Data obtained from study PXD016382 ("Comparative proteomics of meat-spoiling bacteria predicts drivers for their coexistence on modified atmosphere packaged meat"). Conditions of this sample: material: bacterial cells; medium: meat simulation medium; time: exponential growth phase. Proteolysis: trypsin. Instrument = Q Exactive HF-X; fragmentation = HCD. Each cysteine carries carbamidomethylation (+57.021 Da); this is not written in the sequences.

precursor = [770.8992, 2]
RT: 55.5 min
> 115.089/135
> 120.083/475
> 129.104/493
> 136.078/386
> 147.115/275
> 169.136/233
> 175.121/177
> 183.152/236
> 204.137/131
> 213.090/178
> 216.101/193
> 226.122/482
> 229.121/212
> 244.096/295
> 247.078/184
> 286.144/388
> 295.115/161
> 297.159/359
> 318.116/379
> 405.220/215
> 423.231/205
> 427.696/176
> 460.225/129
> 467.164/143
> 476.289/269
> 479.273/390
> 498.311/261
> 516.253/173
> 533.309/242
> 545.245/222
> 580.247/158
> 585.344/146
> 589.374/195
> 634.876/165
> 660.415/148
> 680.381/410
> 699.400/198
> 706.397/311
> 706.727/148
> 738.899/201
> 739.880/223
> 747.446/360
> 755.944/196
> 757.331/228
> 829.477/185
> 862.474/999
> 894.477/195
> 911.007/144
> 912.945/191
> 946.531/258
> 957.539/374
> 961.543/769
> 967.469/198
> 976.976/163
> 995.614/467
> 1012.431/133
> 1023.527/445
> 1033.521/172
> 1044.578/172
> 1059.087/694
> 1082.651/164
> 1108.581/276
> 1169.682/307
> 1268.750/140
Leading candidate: LGDFM[+15.9949]VDSALSTLR (0.99)
Modifications: oxidation on M5; Molecular formula: C66H109N17O23S; Calculated mass: 1539.7603 Da; Error: +15.3 ppm; Explained intensity: 29%; Backbone bonds with an ion: 9 of 13; Protein match: GTPase Era (era, A0AAW9JWF4)
Identified fragments: 120.083 is imm. F, 175.121 is y1, 286.144 is b3, 423.231 is y8-NH3++, 467.164 is int. GDFM[+15.9949], 476.289 is y4, 516.253 is b5-CH4SO, 580.247 is b5, 589.374 is y5, 660.415 is y6, 738.899 is prec-CH4SO++, 747.446 is y7, 862.474 is y8, 961.543 is y9, 1044.578 is y10-CH4SO, 1108.581 is y10
Likely interfering peptide: MDAINPDPIPQAYFLEVSSPGAERPLKK, 4+, precursor 771.66. Ions: 147.115 is y1, 247.078 is b2, 318.116 is b3, 545.245 is b5, 757.331 is b7, 967.469 is b9, 995.614 is y9, 1082.651 is y10, 1169.682 is y11, 1268.750 is y12